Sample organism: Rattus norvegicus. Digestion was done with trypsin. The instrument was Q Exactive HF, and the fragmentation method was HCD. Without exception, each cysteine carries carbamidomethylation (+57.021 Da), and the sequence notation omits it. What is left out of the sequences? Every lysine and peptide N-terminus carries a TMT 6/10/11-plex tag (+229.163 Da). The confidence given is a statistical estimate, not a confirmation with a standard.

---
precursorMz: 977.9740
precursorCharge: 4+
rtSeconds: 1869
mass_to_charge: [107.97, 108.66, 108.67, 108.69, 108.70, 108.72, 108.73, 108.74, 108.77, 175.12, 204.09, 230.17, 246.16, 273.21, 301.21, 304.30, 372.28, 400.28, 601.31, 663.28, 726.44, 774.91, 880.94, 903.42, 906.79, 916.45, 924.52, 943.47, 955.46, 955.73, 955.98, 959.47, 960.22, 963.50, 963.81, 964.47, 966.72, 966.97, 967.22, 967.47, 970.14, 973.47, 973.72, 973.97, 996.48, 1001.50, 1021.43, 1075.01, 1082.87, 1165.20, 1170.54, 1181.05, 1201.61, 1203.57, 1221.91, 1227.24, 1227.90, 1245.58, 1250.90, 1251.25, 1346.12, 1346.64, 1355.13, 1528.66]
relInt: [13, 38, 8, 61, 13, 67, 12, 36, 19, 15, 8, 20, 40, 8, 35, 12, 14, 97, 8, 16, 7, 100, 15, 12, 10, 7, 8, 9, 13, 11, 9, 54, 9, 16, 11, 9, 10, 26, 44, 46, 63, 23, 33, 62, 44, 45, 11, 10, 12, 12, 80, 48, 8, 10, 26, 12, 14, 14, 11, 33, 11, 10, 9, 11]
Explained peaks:
y1 175.12
y2 246.16
y5 663.28
y8 1021.43
y11^2 774.91
y13^2 880.94
y14^2 916.45
y15^2 996.48
y21^3 903.42
y23^3 970.14
y28^3 1170.54
y29^3 1203.57
b1 301.21
b2 400.28
b5 726.44
b7 1001.50
b9 1201.61
b15^2 959.47
b17^2 1075.01
b19^2 1181.05
b20^3 906.79
b22^3 963.50
b25^3 1082.87
b28^3 1221.91
b29^3 1245.58
y21-NH3^2 1346.12
a1 273.21
a2 372.28
parent-H2O^4 973.47
parent-NH3^4 973.72
tag ion 230.17
parent-NH3^4 13C 973.97
Peptide call: AVPTQCDVTPNSRFDCAPDKGITQEQCEAR
Confidence in the match: probable, 90%
Alternatives: none found
Chemical formula: C156[13C]8H264N46[15N]2O56S3 | Precursor mass error: +0.3 ppm | Matched intensity: 61% | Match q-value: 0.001 | Measured neutral mass: 3907.867 Da | Order taken from the database: P3-Q5, C6-D7, V8-T9, P10-D15, P18-D19, G21-I22, T23-E25, Q26-E28